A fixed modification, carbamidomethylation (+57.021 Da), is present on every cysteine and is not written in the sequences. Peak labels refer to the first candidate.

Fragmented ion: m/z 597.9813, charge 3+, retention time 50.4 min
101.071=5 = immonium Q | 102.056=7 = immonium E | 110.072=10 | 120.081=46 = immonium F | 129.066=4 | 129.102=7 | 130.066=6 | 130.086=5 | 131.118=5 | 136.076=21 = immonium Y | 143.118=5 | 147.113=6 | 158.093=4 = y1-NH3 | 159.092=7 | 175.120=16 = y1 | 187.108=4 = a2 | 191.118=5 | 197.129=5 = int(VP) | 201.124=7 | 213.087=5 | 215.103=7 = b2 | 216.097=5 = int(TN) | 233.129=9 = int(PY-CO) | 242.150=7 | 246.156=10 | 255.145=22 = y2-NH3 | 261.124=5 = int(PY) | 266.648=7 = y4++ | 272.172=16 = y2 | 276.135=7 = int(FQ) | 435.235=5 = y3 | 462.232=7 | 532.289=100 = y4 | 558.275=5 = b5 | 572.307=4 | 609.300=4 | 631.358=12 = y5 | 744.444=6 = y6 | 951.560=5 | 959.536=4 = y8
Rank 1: VDLTEFQTNLVPYPR
Reliability: 99%
Chemical formula: C82H126N20O25 | Error: +1.0 ppm | Cleavages seen: 9 of 14 | Neutral mass: 1790.922 Da

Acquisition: The material is from Homo sapiens. Sample conditions: material: ejaculated spermatozoa. Fragmentation type: HCD.